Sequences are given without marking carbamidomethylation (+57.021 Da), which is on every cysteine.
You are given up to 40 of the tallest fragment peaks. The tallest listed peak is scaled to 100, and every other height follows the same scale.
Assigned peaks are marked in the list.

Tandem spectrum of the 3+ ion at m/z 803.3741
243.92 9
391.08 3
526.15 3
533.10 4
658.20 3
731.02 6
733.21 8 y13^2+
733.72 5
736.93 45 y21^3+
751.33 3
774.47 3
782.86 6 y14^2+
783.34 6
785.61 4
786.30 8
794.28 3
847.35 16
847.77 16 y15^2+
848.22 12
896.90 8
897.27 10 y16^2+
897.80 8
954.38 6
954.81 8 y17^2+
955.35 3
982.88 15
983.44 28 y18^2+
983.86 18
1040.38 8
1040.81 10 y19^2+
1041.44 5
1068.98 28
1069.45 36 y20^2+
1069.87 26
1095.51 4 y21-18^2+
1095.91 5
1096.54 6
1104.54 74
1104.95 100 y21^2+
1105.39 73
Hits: {"SIAGDGDVEVTFANERPGMTGER": 0.90}
Mods: none
Molecular formula: C99H158N30O38S
Matched intensity: 42%
Measured neutral mass: 2407.100 Da
Order not fixed by the main ion series: S1-I2, T11-R23

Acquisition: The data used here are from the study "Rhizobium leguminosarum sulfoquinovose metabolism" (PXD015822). Sample: Rhizobium cf. leguminosarum. Sample conditions: material: whole cell lysate; treatment: sulfoquinovose. The proteins underwent trypsin digestion. Which instrument and fragmentation? LTQ Orbitrap Elite and CID. Fragment tolerance: 0.5 m/z.